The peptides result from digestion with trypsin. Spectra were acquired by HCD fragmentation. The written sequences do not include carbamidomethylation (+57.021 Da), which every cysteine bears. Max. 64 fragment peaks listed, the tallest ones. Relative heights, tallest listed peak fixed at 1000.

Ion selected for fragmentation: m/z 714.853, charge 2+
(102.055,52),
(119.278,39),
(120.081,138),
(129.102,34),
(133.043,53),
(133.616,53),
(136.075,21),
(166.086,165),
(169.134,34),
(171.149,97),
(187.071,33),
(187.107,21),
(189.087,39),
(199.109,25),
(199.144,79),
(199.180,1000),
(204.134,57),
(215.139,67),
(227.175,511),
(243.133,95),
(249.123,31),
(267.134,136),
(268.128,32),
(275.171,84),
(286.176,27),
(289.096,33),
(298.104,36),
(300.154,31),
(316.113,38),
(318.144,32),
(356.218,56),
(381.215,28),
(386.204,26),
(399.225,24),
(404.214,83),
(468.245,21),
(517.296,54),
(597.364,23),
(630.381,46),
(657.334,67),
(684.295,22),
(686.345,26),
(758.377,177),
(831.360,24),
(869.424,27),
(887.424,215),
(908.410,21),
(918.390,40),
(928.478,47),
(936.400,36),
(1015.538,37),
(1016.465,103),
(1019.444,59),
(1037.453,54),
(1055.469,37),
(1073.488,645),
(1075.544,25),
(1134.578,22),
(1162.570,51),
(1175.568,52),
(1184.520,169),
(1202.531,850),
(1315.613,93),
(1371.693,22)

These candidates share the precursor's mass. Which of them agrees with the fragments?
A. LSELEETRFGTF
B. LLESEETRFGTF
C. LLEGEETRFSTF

C
A count of matched b and y ions gives 4 for A, 8 for B and 14 for C.

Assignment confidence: 99%
Identified fragments: 166.086 is y1+, 267.134 is y2+, 657.334 is y5+, 758.377 is y6+, 887.424 is y7+, 1016.465 is y8+, 1073.488 is y9+, 1202.531 is y10+, 1315.613 is y11+, 227.175 is b2+, 356.218 is b3+, 928.478 is b8+, 1075.544 is b9+, 1162.570 is b10+, 249.123 is y2-H2O+, 1055.469 is y9-H2O+, 1184.520 is y10-H2O+, 199.180 is a2+, 1134.578 is a10+, 187.071 is int. EG, 189.087 is int. ST, 215.139 is int. LE-CO, 243.133 is int. LE, 298.104 is int. EGE-H2O, 300.154 is int. LEG, 316.113 is int. EGE, 102.055 is imm. E, 120.081 is imm. F